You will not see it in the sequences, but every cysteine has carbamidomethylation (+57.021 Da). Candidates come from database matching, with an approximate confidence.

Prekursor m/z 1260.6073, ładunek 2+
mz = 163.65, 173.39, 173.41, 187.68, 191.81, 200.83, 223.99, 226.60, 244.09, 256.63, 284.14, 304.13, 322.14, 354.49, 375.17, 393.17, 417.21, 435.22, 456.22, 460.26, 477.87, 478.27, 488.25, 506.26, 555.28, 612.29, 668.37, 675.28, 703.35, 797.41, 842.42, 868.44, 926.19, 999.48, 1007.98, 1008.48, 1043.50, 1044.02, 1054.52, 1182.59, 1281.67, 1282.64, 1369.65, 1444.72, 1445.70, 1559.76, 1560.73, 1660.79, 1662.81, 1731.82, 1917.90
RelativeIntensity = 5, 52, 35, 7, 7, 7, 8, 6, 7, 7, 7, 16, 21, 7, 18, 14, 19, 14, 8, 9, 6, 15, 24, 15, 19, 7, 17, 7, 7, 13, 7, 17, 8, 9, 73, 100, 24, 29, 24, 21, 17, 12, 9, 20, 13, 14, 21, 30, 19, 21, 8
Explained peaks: {"y5": 555.28, "y6 +L": 668.37, "y7 +E": 797.41, "y8 +A": 868.44, "y9 +W": 1054.52, "y10 +Q": 1182.59, "y11 +V": 1281.67, "y12 +Y": 1444.72, "y13 +D": 1559.76, "y14 +T": 1660.79, "y15 +A": 1731.82, "y16 +W": 1917.90, "y17²⁺ +P": 1007.98, "y18²⁺ +A": 1043.50, "b3 +GYT": 322.14, "b4 +I": 435.22, "b5 +A": 506.26, "y17-NH3²⁺": 999.48, "b3-H2O": 304.13, "b4-H2O": 417.21, "b5-H2O": 488.25, "b8-H2O": 842.42, "a5": 478.27, "int. PWAT": 456.22, "y17²⁺ 13C": 1008.48}
Best match: GYTIAPWATDYVQWAELGYTSK (confidence 0.99)
Modified residues: none; Monoisotopic mass: 2519.2009 Da; Precursor mass error: -0.3 ppm; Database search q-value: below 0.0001; Precursor neutral mass: 2519.200 Da; Termini: one end was not made by the enzyme; Order taken from the database: G1-T3, G18-K22

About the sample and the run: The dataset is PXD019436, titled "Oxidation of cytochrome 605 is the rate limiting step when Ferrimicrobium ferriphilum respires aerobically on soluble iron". Material from Ferrimicrobium acidiphilum DSM 19497 was analysed. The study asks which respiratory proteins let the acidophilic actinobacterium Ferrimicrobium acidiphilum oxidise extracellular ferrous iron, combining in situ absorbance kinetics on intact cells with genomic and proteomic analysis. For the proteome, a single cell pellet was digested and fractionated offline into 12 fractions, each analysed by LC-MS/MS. Sample conditions: run type: fraction series; strain: DSM 19497; material: cells; fraction: basic reverse phase fraction 03. The digestion used trypsin. Run on Orbitrap Fusion, fragmented with HCD.